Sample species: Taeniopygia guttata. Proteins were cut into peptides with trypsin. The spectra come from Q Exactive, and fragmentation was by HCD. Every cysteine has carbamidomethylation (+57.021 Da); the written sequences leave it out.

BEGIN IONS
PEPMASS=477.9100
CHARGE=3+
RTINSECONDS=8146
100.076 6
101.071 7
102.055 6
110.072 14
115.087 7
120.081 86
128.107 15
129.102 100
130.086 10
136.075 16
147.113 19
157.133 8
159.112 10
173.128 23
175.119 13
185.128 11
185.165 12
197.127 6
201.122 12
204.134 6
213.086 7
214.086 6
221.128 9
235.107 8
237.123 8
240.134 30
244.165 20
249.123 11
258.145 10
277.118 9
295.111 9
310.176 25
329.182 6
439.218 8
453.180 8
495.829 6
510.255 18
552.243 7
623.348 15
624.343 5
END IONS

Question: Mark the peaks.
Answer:
310.176 → y2 +KY
439.218 → y3 +E
510.255 → y4 +A
295.111 → b2 +FM[Oxidation]
453.180 → b4 +SA
552.243 → b5 +V
240.134 → internal SAV-18
258.145 → internal SAV
329.182 → internal AEK
102.055 → imm. E
120.081 → imm. F
136.075 → imm. Y

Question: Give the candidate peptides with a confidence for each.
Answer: {"FM[Oxidation]SAVASVLAEKY": 0.99}

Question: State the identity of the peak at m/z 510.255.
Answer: The peak at m/z 510.255 belongs to y4, i.e. the last 4 residues (AEKY), charge 1+.

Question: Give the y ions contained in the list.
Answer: y2, y3 and y4.

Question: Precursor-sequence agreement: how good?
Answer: A theoretical m/z of 477.9111 puts the error at -2.4 ppm.

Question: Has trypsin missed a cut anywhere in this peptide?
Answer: 1 missed: after K12.